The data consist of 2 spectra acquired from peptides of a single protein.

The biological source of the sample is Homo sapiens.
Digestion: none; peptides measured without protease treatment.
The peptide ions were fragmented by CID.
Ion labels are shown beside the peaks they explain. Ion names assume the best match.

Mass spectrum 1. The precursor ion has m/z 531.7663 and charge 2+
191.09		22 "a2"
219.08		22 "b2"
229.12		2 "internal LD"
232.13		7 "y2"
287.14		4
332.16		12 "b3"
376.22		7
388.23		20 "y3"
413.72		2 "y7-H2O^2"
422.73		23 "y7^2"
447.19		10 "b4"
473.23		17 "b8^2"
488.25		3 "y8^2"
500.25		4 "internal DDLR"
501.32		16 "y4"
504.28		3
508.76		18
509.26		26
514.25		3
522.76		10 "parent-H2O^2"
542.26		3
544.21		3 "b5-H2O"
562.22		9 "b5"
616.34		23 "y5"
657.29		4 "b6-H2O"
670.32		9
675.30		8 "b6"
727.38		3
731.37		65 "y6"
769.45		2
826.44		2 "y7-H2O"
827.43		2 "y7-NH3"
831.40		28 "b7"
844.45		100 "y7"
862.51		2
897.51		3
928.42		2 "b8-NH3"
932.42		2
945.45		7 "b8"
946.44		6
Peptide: SMLDDLRNV - 99%

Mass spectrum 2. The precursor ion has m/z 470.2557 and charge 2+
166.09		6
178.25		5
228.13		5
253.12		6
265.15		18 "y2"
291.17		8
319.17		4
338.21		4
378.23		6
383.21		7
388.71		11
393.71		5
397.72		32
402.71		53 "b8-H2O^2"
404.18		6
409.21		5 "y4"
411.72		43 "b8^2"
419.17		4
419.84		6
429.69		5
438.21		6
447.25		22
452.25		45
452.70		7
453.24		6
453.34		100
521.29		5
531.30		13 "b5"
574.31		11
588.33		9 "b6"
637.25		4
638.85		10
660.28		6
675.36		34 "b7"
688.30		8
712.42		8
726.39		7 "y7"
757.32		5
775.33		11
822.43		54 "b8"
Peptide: GRIGFGSFV - 99%

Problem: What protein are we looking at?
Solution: Integrin beta-2 (ITGB2, P05107).

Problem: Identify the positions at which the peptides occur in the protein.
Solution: SMLDDLRNV (138-146), GRIGFGSFV (164-172).

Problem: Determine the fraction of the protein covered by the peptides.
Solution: Coverage = 18/769 residues = 2%.